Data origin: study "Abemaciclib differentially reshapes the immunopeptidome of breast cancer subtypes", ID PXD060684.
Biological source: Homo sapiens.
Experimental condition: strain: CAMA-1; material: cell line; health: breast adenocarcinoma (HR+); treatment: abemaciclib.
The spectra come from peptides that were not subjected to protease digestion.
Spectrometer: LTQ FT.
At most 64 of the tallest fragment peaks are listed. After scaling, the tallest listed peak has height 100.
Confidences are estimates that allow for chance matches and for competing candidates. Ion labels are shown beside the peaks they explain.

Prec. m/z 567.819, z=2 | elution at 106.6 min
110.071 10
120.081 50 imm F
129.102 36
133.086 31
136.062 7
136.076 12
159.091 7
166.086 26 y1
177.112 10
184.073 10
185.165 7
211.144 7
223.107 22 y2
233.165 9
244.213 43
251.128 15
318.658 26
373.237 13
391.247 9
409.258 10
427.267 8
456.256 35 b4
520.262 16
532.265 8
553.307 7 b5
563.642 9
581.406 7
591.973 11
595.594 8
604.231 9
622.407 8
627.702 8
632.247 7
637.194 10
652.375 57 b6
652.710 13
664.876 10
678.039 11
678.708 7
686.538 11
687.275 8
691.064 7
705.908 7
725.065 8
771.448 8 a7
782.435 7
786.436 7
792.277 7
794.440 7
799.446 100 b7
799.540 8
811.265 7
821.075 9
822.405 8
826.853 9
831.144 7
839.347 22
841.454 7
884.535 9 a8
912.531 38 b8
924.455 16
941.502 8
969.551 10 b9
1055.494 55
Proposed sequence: RLADPVFIGF (99%)
Modifications: none
Formula: C55H83N13O13
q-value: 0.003
Protein's organism: Homo sapiens
Observed mass: 1133.623 Da